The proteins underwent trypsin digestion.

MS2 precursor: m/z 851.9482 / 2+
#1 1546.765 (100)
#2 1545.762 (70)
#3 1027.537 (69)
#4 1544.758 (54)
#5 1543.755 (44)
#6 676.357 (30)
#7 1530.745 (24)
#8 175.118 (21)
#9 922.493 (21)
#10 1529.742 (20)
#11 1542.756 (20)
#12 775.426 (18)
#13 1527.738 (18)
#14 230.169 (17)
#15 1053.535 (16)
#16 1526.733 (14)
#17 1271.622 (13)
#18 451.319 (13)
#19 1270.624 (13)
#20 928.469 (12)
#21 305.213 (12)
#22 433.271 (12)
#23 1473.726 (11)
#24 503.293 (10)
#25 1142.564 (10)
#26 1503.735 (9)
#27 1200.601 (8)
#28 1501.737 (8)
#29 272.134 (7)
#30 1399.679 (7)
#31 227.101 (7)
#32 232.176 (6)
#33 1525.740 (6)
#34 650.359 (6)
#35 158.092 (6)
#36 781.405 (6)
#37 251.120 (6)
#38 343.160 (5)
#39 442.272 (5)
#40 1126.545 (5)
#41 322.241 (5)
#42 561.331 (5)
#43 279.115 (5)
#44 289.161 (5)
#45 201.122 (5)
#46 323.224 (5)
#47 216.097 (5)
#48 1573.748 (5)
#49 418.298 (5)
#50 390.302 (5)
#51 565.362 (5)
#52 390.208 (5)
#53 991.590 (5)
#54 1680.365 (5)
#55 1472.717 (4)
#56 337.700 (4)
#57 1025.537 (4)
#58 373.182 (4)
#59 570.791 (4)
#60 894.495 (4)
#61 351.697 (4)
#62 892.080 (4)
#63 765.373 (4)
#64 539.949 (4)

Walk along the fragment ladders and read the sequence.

Charge 2+ and m/z 851.9482 put the neutral mass of the precursor at 1701.882 Da.

The y ions, taken from the C-terminus, build up from water plus a proton (19.018):
y1 175.118: +156.100 = R
y2 289.161: +114.043 = N
y3 390.208: +101.047 = T
y4 503.293: +113.085 = L/I
y5 650.359: +147.066 = F
y6 781.405: +131.046 = M
y7 928.469: +147.064 = F
y8 1027.537: +99.068 = V
y9 1142.564: +115.027 = D
y10 1270.624: +128.060 = Q
What is left from the last y ion to MH+: 432.27 = Q with the terminal +304.21

The b series is read from the N-terminus and starts from a proton (1.007):
b1 433.271: +432.264 = Q with the terminal +304.21
b2 561.331: +128.060 = Q
b3 676.357: +115.026 = D
b4 775.426: +99.069 = V
b5 922.493: +147.067 = F
b6 1053.535: +131.042 = M
b7 1200.601: +147.066 = F

The assignment is (+304.21)-QQDVFMFLTNR, and calculation gives its mass as 1701.883 Da. Telling L from I takes more than these masses.

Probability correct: 0.99
Explained peaks: y8 1027.537, b3 676.357, y1 175.118, b5 922.493, b4 775.426, b6 1053.535, y10 isotope 1271.622, y10 1270.624, y7 928.469, tag ion 305.213, b1 433.271, y4 503.293, y9 1142.564, b7 1200.601, y2-NH3 272.134, y5 650.359, y1-NH3 158.092, y6 781.405, int. QDV 343.160, b2 561.331, y2 289.161, y3 390.208, a6 1025.537, y3-NH3 373.182, a5 894.495